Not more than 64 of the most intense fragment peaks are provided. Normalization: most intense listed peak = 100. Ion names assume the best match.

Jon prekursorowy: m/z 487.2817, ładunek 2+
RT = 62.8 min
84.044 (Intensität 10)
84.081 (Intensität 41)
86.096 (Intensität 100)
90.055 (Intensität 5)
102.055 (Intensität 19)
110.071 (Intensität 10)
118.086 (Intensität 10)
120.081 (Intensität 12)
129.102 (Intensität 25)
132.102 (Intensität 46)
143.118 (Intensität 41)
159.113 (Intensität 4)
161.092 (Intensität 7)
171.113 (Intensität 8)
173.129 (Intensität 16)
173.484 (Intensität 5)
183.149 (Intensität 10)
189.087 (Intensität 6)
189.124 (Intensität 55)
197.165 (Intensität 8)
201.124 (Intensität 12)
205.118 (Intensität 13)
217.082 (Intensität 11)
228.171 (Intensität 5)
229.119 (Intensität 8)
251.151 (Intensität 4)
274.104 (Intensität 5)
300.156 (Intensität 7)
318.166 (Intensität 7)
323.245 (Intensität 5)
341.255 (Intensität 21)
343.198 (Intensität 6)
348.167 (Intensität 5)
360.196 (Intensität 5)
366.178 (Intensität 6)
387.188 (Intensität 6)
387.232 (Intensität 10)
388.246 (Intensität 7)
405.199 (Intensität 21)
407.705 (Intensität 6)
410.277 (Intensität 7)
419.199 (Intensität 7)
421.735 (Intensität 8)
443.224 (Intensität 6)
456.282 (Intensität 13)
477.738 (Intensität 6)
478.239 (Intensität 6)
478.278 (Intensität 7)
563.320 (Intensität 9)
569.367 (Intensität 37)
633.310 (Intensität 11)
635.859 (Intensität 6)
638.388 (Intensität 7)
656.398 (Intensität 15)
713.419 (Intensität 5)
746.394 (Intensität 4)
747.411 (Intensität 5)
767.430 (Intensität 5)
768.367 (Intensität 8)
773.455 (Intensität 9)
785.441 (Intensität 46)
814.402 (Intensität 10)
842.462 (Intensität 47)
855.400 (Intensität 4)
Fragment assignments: {"132.102": "y1 +I", "189.124": "y2 +G", "318.166": "y3 +E", "405.199": "y4 +S", "633.310": "y6 +DL", "746.394": "y7 +I", "228.171": "b2 +KV", "341.255": "b3 +I", "456.282": "b4 +D", "569.367": "b5 +L", "656.398": "b6 +S", "785.441": "b7 +E", "842.462": "b8 +G", "421.735": "b8++", "171.113": "y2-H2O", "300.156": "y3-H2O", "387.188": "y4-H2O", "323.245": "b3-H2O", "638.388": "b6-H2O", "767.430": "b7-H2O", "478.278": "precursor-H2O++", "173.129": "internal-LS-CO", "189.087": "internal-SE-CO", "201.124": "internal-LS", "217.082": "internal-SE", "229.119": "internal-ID", "274.104": "internal-SEG", "84.044": "E-H2O immonium", "84.081": "K-NH3 immonium", "86.096": "L/I immonium", "102.055": "E immonium"}
Top hit: KVIDLSEGI (confidence 0.99)
Molecular formula: C43H76N10O15; Error: -0.3 ppm; Matched intensity: 68%; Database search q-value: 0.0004; Source protein: Pappalysin-1 (PAPPA, Q13219); Organism: Homo sapiens; Precursor neutral mass: 972.549 Da; Order not fixed by the main ion series: K1-V2

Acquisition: The sample was sourced from Homo sapiens. Recorded for this sample: run type: fraction series; strain: SK-N-MC expressing HLA-A*02:01; material: cells; health: Ewing sarcoma; treatment: interferon gamma; dose: 100 IU/mL; time: 24 h; extract: HLA class I peptides (bb7.2 immunoprecipitation); fraction: 10. Enzyme: none (no digestion step). The instrument was Orbitrap Fusion, and the fragmentation method was HCD.